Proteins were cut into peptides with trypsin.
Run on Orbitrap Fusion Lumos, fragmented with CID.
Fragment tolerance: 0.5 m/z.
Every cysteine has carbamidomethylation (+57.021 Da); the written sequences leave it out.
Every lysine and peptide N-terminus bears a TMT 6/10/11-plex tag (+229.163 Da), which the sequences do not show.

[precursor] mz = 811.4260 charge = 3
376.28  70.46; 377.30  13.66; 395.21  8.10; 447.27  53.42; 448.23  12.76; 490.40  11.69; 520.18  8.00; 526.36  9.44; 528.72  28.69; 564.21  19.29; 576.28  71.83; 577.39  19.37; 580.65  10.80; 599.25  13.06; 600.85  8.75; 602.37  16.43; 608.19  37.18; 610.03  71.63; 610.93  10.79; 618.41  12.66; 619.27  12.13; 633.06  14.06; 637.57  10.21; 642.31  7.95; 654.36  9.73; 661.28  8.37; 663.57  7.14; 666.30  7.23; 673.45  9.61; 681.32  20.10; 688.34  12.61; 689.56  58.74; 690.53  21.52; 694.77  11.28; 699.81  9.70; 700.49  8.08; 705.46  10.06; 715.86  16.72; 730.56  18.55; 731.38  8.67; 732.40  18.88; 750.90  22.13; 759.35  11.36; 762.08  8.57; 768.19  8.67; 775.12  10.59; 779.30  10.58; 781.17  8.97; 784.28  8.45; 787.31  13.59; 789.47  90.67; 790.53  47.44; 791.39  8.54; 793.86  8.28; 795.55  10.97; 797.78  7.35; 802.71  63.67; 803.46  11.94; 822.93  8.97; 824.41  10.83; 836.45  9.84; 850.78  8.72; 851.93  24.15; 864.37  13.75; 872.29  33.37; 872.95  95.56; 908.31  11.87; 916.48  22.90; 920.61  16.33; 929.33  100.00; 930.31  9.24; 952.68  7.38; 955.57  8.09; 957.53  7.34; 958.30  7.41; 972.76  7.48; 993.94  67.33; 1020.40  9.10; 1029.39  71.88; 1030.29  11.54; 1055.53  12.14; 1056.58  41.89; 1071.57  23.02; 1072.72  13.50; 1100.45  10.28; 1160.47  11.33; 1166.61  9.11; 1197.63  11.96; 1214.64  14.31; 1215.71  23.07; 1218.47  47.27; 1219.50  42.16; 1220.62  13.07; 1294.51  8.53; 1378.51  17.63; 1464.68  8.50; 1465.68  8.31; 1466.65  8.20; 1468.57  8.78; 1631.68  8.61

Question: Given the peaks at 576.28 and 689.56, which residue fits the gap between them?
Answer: That is a gap of 113.28, so it matches leucine or isoleucine (L/I) (residue mass 113.08).

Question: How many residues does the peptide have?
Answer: Length: 18 residues.

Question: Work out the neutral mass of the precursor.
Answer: 2431.256 Da, which is the difference m/z − 1.00728 multiplied by 3.

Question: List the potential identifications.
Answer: GQMDQPANM(ox)PDSILLEAK 99%

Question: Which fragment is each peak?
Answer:
929.33: b15²⁺
789.47: b5
1029.39: b17²⁺
576.28: y3
610.03: b9²⁺
376.28: y1
993.94: b16²⁺
802.71: y5
689.56: y4
447.27: y2
790.53: b5+i
1218.47: b9
1219.50: b9+i
608.19: y9²⁺
872.29: b14²⁺
1071.57: b8
690.53: y4+i
681.32: y10²⁺
577.39: y3+i
715.86: b11²⁺
1214.64: y9
377.30: y1+i
1072.72: b8+i
448.23: y2+i
759.35: b12²⁺
822.93: y13²⁺
661.28: b4
957.53: b7

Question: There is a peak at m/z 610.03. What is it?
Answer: The peak at m/z 610.03 belongs to b9²⁺, i.e. the first 9 residues (GQMDQPANM), charge 2+.

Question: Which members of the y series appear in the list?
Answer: y1, y2, y3, y4, y5, y9, y10 and y13.

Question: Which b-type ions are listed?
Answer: b4, b5, b7, b8, b9, b11, b12, b14, b15, b16 and b17.